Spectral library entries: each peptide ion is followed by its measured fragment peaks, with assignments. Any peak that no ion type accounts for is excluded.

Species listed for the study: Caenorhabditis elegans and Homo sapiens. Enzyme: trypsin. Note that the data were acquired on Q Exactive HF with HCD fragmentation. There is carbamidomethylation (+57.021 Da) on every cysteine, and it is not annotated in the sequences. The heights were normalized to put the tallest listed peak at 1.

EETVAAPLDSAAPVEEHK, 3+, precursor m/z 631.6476
147.113 0.37 y1
231.098 0.37 a2
241.082 0.23 b2-H2O
259.092 0.27 b2
272.161 0.17 int(TVA)
284.172 0.36 y2
326.171 0.76 int(PLD)
330.167 0.24 int(ETV)
342.129 0.43 b3-H2O
369.693 0.20 y6^2
441.197 0.29 b4-H2O
542.258 0.22 y4
555.277 0.20 int(PLDSAA)
583.273 0.17 b6-H2O
646.829 0.36 y12^2
738.379 1.00 y6
809.416 0.38 y7
880.452 0.19 y8
967.486 0.31 y9
1082.512 0.44 y10
Assignment confidence: confident, 99%

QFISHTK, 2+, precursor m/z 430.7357
74.061 0.09 immonium T
84.045 0.16 immonium Q-NH3
84.081 0.36 immonium K-NH3
86.097 1.00 immonium L/I
101.071 0.17 a1
110.072 0.91 immonium H
120.081 0.21 immonium F
129.103 0.44 y1-H2O
130.086 0.20 y1-NH3
147.113 0.41 y1
201.122 0.09 int(IS)
225.099 0.25 int(SH)
239.115 0.08 int(HT)
248.163 0.21 y2
258.124 0.15 b2-H2O
348.678 0.08 b6-H2O^2
385.220 0.13 y3
421.731 0.14 prec-H2O^2
422.224 0.08 prec-NH3^2
454.242 0.11 y4-H2O
472.252 0.31 y4
567.324 0.09 y5-H2O
585.336 0.19 y5
Assignment confidence: confident, 99%

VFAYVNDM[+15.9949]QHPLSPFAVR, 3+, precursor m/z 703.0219
175.119 0.24 y1
201.123 0.11 int(LS)
207.113 0.14 int(AY-CO)
219.149 0.88 a2
235.107 0.16 int(AY)
247.144 0.60 b2
318.181 0.26 b3
589.347 0.23 y5
676.381 0.20 y6
732.372 0.12 y13-CH4SO^2
764.372 0.15 y13^2
781.911 0.13 y14-CH4SO^2
813.905 0.12 y14^2
863.443 0.09 y15-CH4SO^2
886.516 1.00 y8
895.442 0.08 y15^2
898.959 0.11 y16-CH4SO^2
930.963 0.09 y16^2
1023.577 0.22 y9
Assignment confidence: confident, 99%